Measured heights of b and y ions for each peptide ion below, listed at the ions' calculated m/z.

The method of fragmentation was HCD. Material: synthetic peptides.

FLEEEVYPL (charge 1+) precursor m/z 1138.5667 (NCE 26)
1007.472=28 "b8"
910.419=588 "b7"
747.356=999 "b6"
648.288=550 "b5"
519.245=195 "b4"
392.218=272 "y3"
390.202=134 "b3"
261.160=65 "b2"
229.155=221 "y2"

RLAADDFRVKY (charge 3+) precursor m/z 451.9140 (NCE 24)
942.468=2 "y7"
827.441=4 "y6"
642.321=223 "b6"
599.317=3 "y10++"
586.830=212 "b10++"
565.346=6 "y4"
542.775=2 "y9++"
527.294=57 "b5"
522.783=27 "b9++"
507.256=2 "y8++"
473.249=31 "b8++"
471.738=5 "y7++"
414.224=127 "y6++"
412.267=22 "b4"
409.245=6 "y3"
356.711=999 "y5++"
341.230=17 "b3"
321.664=2 "b6++"
310.176=15 "y2"
283.176=3 "y4++"
270.192=5 "b2"
264.150=3 "b5++"
182.081=189 "y1"

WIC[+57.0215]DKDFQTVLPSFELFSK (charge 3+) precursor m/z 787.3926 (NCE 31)
1406.677=18 "b11"
1293.593=40 "b10"
1267.693=65 "y11"
1194.525=53 "b9"
1166.646=57 "y10"
1093.477=57 "b8"
1087.546=15 "y18++"
1067.577=260 "y9"
1031.004=56 "y17++"
965.419=48 "b7"
954.493=999 "y8"
893.475=10 "y15++"
857.440=119 "y7"
818.350=28 "b6"
770.408=65 "y6"
703.323=36 "b5"
647.300=11 "b10++"
623.340=39 "y5"
597.766=111 "b9++"
575.228=17 "b4"
547.242=41 "b8++"
534.292=37 "y9++"
494.297=92 "y4"
483.213=21 "b7++"
477.750=280 "y8++"
460.201=46 "b3"
381.213=82 "y3"
352.165=11 "b5++"
300.171=148 "b2"
234.145=55 "y2"
147.113=17 "y1"